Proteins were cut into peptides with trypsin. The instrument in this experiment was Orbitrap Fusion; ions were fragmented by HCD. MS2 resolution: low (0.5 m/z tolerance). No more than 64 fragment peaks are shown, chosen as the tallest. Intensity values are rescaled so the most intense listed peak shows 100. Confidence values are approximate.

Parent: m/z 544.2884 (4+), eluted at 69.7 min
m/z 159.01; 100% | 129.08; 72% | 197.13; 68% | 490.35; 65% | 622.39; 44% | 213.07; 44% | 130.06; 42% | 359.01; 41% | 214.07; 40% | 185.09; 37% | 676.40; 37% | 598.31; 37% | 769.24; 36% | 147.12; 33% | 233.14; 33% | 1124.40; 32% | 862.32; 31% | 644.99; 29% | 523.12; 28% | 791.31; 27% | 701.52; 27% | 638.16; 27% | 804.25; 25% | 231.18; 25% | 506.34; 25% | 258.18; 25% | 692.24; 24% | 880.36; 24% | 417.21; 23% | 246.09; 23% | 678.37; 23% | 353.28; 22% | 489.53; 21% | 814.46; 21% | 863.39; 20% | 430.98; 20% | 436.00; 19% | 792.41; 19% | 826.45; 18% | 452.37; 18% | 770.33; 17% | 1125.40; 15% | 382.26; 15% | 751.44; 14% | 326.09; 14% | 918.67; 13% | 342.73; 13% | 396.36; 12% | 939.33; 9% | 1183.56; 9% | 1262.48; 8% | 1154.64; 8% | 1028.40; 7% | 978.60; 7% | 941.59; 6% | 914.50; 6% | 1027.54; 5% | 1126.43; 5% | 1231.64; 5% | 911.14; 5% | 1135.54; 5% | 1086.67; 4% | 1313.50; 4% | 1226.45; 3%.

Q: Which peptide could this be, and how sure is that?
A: QIPDLAFKHPFELDTFQK - secure

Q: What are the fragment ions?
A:
769.24  y12^2 or b13^2
147.12  y1
1124.40  y9
862.32  y7-H2O
644.99  y16^3
523.12  y4
638.16  y5 or b6
804.25  y13^2
880.36  y7
863.39  y7-H2O M+1
436.00  b4-H2O
826.45  b14^2
1125.40  y9 M+1
918.67  y15^2
941.59  b16-H2O^2
1027.54  y8

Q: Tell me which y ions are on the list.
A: y1, y4, y7, y8, y9, y13, y15 and y16.

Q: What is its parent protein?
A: Helicase SKI2W (skiv2l.L, A0A8J1LGY7), residues 300 to 317 (other genes whose proteins hold it: 1).